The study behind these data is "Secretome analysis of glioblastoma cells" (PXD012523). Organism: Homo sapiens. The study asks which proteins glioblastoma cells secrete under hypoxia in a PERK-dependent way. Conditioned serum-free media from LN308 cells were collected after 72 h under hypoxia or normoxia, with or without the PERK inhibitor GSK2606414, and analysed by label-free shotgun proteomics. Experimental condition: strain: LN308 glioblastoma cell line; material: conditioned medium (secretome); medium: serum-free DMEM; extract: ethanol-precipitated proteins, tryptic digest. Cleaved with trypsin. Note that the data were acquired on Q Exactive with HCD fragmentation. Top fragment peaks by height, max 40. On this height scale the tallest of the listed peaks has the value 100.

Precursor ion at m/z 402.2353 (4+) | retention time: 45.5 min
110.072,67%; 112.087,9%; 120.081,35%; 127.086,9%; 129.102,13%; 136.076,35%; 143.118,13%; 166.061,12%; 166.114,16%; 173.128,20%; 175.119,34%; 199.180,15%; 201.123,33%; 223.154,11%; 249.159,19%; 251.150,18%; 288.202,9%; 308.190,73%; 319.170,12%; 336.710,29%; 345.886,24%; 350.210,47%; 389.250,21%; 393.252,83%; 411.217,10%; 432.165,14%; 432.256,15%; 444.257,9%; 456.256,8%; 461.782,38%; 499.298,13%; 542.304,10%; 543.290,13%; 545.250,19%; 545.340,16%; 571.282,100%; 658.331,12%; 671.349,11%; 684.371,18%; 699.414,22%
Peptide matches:
- [Carbamidomethyl]-RIEDIHLLVERR 55%
- RIE[Carbamidomethyl]DIHLLVERR 10%
Same sequence; the site is what is uncertain.
Neutral mass: 1604.912 Da
Interpreted peaks, assuming the first:
110.072,67% (imm H); 112.087,9% (imm R-NH3); 120.081,35% (?); 127.086,9% (?); 129.102,13% (?); 136.076,35% (?); 143.118,13% (?); 166.061,12% (?); 166.114,16% (y2^2); 173.128,20% (?); 175.119,34% (y1); 199.180,15% (?); 201.123,33% (?); 223.154,11% (internal IH-CO); 249.159,19% (?); 251.150,18% (internal IH); 288.202,9% (?); 308.190,73% (y7^3); 319.170,12% (?); 336.710,29% (y5^2); 345.886,24% (y8^3); 350.210,47% (?); 389.250,21% (?); 393.252,83% (y6^2); 411.217,10% (b6^2); 432.165,14% (?); 432.256,15% (?); 444.257,9% (?); 456.256,8% (b3); 461.782,38% (y7^2); 499.298,13% (?); 542.304,10% (y4-NH3); 543.290,13% (a4); 545.250,19% (?); 545.340,16% (?); 571.282,100% (b4); 658.331,12% (?); 671.349,11% (?); 684.371,18% (b5); 699.414,22% (?)